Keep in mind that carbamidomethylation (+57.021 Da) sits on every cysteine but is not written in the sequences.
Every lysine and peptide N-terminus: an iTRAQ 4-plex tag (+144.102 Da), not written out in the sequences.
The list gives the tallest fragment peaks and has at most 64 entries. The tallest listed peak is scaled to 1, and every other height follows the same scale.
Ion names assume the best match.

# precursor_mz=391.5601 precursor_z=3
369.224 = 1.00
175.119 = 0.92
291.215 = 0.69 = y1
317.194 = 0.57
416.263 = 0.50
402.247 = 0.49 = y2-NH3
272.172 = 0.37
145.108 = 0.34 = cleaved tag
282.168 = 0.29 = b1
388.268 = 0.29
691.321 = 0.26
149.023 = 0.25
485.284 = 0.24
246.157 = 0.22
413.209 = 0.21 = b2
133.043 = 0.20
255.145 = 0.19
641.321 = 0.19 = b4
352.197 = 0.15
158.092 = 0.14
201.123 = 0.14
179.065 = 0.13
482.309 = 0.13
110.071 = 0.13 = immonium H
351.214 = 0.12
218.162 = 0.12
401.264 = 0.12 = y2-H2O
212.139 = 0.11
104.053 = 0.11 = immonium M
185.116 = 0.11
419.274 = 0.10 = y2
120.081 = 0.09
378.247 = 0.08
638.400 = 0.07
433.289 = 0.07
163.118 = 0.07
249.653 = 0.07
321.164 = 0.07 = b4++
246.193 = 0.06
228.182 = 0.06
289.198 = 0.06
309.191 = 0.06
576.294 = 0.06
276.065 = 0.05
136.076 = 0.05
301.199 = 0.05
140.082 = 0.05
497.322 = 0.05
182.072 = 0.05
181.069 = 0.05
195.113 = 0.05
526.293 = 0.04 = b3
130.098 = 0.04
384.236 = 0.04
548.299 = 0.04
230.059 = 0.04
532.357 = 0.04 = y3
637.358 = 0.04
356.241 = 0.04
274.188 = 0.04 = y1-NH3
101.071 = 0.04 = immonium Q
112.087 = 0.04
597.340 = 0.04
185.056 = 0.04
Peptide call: HMLDLQK - very strong, 99%
PTMs: only the fixed ones | Theoretical neutral mass: 1171.6627 Da | Share of listed intensity explained: 27% | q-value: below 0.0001 | Residues whose order the peaks leave open: none

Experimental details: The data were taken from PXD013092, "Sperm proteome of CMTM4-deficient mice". The sample originates from Mus musculus. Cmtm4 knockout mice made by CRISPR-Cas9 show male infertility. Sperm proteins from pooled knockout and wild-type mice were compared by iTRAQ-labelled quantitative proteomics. The peptides result from digestion with trypsin. What were the spectra measured on? Q Exactive.